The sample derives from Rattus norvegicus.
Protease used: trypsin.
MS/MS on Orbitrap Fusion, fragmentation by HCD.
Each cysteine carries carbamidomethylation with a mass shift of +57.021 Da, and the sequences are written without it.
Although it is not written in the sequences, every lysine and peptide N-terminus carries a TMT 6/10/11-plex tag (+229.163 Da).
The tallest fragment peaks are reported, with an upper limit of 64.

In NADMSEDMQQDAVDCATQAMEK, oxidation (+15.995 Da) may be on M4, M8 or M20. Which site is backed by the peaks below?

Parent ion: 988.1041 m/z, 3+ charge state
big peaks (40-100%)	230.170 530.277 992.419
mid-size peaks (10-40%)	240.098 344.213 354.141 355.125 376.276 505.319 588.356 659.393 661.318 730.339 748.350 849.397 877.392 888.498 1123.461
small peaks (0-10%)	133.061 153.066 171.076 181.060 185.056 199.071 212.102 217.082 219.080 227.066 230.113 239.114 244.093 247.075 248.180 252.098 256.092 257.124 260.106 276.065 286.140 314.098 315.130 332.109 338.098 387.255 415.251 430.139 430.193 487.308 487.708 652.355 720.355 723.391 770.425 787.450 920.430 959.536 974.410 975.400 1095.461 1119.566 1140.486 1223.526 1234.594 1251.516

The location is M20: NADMSEDMQQDAVDCATQAM(ox)EK. M20 fits y4 at 723.391, b8 at 1123.461 and b9 at 1251.516; the alternative, M8, fails to. b4 at 661.318, b5 at 748.350 and b7 at 992.419: consistent with M20, not with M4.

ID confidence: 0.99
Assignments:
internal-SE-H2O	199.071
internal-TQ-H2O	212.102
internal-SE	217.082
internal-MS	219.080
internal-TQ	230.113
intact tag	230.170
internal-QD	244.093
internal-DM	247.075
internal-QQ	257.124
internal-MQ	260.106
internal-DC	276.065
internal-DAV	286.140
internal-SED-H2O	314.098
internal-QDA	315.130
internal-SED	332.109
b1	344.213
y1	376.276
a2	387.255
b2	415.251
y2-H2O	487.308
y2	505.319
b3	530.277
y3-CH4SO	588.356
y3	652.355
y4-CH4SO	659.393
b4	661.318
a5	720.355
y4	723.391
b5-H2O	730.339
b5	748.350
y5-CH4SO	787.450
a6	849.397
b6	877.392
y6-CH4SO	888.498
y14^2	920.430
y7-CH4SO	959.536
b7-H2O	974.410
b7-NH3	975.400
b7	992.419
a8	1095.461
y8-CH4SO	1119.566
b8	1123.461
a9	1223.526
y9-CH4SO	1234.594
b9	1251.516